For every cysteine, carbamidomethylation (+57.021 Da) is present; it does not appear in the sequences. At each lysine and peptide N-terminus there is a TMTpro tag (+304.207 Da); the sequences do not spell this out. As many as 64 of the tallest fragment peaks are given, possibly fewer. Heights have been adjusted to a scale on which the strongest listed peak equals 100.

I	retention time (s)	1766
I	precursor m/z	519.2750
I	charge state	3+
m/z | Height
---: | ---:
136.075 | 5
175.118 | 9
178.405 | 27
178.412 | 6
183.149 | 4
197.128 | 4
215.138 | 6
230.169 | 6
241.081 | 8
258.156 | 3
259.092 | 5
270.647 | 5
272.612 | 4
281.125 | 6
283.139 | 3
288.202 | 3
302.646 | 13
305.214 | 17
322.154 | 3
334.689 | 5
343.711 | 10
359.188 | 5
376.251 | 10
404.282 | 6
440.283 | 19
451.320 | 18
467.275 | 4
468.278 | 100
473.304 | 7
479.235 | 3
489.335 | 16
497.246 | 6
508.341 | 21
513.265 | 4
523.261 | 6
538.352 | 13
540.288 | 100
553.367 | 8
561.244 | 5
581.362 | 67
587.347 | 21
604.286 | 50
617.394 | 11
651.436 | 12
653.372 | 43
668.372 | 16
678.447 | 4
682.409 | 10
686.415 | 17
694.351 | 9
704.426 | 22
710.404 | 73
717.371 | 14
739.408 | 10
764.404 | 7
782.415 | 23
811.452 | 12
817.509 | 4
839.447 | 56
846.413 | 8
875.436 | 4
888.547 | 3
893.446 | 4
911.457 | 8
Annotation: Y immonium (136.08), y1+ (175.12), internal-EE-H2O (241.08), y2-CH4SO+ (258.16), internal-EE (259.09), y5-CH4SO++ (270.65), internal-AT[-18.0106]Q (283.14), y5++ (302.65), intact tag (305.21), y2+ (322.15), y6++ (359.19), a1+ (440.28), b1+ (468.28), y5-CH4SO+ (540.29), a2+ (553.37), b2+ (581.36), y5+ (604.29), y6-CH4SO+ (653.37), a3+ (682.41), b3+ (710.40), y6+ (717.37), y7-CH4SO+ (782.42), a4+ (811.45), b4+ (839.45), y7+ (846.41), y8-CH4SO+ (911.46)
Rank 1: YLEEIAT[-18.0106]QM[+15.9949]R
Reliability: 85%
Other possibilities: another sequence or form [15%]
Mods: dehydration on T7 and oxidation on M9
Elemental formula: C62[13C]7H111N15[15N]2O21S
Matched intensity: 66%
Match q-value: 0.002
Source protein: ATP-dependent 6-phosphofructokinase, platelet type (PFKP, Q01813)
Protein positions: 487-496
Neutral mass: 1554.803 Da
Order not fixed by the main ion series: A6-Q8

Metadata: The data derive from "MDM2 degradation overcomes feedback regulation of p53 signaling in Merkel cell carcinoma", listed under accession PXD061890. Origin (species): Homo sapiens. Digestion of the proteins employed trypsin. For these measurements the instrument was Orbitrap Fusion Lumos and fragmentation was done by HCD.